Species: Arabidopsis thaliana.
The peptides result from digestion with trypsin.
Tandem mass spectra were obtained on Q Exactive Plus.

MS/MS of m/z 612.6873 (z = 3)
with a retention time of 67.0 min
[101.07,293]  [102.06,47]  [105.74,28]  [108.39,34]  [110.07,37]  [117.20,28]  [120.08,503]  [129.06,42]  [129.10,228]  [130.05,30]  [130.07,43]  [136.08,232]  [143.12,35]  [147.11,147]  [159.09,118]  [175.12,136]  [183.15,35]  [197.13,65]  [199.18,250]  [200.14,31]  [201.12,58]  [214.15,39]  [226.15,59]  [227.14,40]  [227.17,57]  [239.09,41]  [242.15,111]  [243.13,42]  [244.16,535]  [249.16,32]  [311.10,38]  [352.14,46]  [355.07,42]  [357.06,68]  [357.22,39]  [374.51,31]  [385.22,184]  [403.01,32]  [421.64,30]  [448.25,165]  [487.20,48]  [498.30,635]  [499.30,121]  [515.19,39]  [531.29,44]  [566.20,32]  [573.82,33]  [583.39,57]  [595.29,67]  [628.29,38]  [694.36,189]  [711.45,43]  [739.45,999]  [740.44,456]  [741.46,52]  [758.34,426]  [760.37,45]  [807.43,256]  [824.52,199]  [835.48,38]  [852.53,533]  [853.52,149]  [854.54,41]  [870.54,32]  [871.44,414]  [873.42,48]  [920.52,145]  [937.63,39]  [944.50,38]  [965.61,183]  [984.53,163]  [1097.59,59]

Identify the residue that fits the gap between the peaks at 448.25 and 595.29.
A residue mass of 147.04, that of methionine (M) with oxidation, matches the observed gap of 147.04.

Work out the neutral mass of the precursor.
1835.040 Da, i.e. (m/z − 1.00728) × 3.

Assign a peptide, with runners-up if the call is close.
RIDLIQIIIYM[Oxidation]GFPK
Match confidence: very strong

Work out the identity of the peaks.
| m/z | ion |
|---|---|
| 147.11 | y1 |
| 244.16 | y2 |
| 448.25 | y4 |
| 595.29 | y5 |
| 758.34 | y6 |
| 871.44 | y7 |
| 984.53 | y8 |
| 1097.59 | y9 |
| 385.22 | b3 |
| 498.30 | b4 |
| 739.45 | b6 |
| 852.53 | b7 |
| 965.61 | b8 |
| 129.10 | y1-H2O |
| 226.15 | y2-H2O |
| 227.14 | y2-NH3 |
| 531.29 | y5-CH4SO |
| 694.36 | y6-CH4SO |
| 807.43 | y7-CH4SO |
| 920.52 | y8-CH4SO |
| 711.45 | a6 |
| 199.18 | int LI-CO |
| 214.15 | int IQ-CO |
| 227.17 | int LI |
| 242.15 | int IQ |
| 311.10 | int YM[Oxidation] |
| 515.19 | int YM[Oxidation]GF |
| 101.07 | imm Q |
| 120.08 | imm F |
| 136.08 | imm Y |

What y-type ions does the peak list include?
y1, y2, y4, y5, y6, y7, y8 and y9.

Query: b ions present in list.
b3, b4, b6, b7 and b8.